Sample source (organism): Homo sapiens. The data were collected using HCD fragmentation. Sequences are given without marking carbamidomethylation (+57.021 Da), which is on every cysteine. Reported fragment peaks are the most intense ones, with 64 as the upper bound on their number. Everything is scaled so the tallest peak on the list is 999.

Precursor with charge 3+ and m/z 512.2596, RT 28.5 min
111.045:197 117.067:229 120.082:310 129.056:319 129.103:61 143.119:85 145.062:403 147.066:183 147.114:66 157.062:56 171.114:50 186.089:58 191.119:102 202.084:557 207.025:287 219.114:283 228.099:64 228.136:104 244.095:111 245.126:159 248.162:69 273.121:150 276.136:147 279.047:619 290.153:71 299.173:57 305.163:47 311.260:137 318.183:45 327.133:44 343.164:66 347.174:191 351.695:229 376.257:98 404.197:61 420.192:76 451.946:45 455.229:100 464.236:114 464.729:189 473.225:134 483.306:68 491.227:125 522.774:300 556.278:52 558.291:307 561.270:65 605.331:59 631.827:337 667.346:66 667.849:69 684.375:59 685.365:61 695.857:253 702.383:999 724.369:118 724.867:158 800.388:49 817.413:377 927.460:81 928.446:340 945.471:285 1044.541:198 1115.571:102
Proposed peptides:
1) SGGAFAVQDPNDKTK, probability 99%
Modifications: none
Chemical formula: C65H103N19O24
Theoretical neutral mass: 1533.7423 Da
Precursor error: +9.5 ppm
Explained intensity: 79%
Protein match: Complement C1s subcomponent (C1S, P09871)
Species: Homo sapiens
Order not fixed by the main ion series: N11-D12
Fragment ions:
mz,ion
147.114,y1
248.162,y2
376.257,y3
605.331,y5
702.383,y6
351.695,y6++
817.413,y7
945.471,y8
1044.541,y9
522.774,y9++
1115.571,y10
558.291,y10++
631.827,y11++
667.346,y12++
695.857,y13++
724.369,y14++
145.062,b2
202.084,b3
273.121,b4
420.192,b5
491.227,b6
129.103,y1-H2O
684.375,y6-H2O
800.388,y7-NH3
927.460,y8-H2O
928.446,y8-NH3
464.236,y8-H2O++
464.729,y8-NH3++
117.067,a2
245.126,a4
143.119,int. AV-CO
171.114,int. AV
186.089,int. GGA
191.119,int. AF-CO
219.114,int. AF
228.136,int. VQ
244.095,int. QD
276.136,int. GAF
290.153,int. AFA
299.173,int. AVQ
318.183,int. FAV
327.133,int. DPN
343.164,int. VQD
347.174,int. GAFA
455.229,int. PNDK
556.278,int. PNDKT
120.082,imm(F)
667.849,y12++ 13C
724.867,y14++ 13C